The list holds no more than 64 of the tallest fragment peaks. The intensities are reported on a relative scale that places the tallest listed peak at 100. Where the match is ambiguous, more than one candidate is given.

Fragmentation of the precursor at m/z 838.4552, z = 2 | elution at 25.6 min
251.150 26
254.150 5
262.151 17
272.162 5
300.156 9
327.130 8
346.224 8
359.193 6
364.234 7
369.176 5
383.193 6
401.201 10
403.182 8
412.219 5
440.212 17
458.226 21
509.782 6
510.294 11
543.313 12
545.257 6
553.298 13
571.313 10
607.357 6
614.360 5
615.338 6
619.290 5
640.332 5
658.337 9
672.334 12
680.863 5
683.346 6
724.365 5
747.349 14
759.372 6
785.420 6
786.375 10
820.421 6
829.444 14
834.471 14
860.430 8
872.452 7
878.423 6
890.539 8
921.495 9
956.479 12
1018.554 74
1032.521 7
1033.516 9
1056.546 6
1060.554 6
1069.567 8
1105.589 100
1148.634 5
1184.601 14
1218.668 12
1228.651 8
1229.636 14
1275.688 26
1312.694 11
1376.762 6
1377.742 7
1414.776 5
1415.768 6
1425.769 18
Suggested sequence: HLLKDLGINPTPDSR
Conf.: probable
Alternative assignments: none
Modifications: none; Calculated monoisotopic mass: 1674.9053 Da; Share of listed intensity explained: 24%; Cleavages seen: 8 of 14; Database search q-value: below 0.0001; Taxon: Myxococcus xanthus
Annotated peaks: y2+ = 262.151, y6+ = 672.334, y7+ = 786.375, y9+ = 956.479, y10+ = 1069.567, y11+ = 1184.601, y12+ = 1312.694, y13+ = 1425.769, b2+ = 251.150, b3+ = 364.234, b5+ = 607.357, b8+ = 890.539, b13+ = 1414.776, b3-H2O+ = 346.224, parent-H2O++ = 829.444, b13+ M+1 = 1415.768

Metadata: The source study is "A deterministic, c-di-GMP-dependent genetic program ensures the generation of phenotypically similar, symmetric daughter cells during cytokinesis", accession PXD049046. The sample was obtained from Myxococcus xanthus. Experimental condition: material: cells; treatment: biotin 100 µM and cephalexin 35 µg/ml; time: 4 h; medium: 1% CTT liquid medium; extract: streptavidin enrichment of biotinylated proteins, on-bead tryptic digest. Proteins were digested with trypsin. Run on Orbitrap Exploris 480, fragmented with HCD.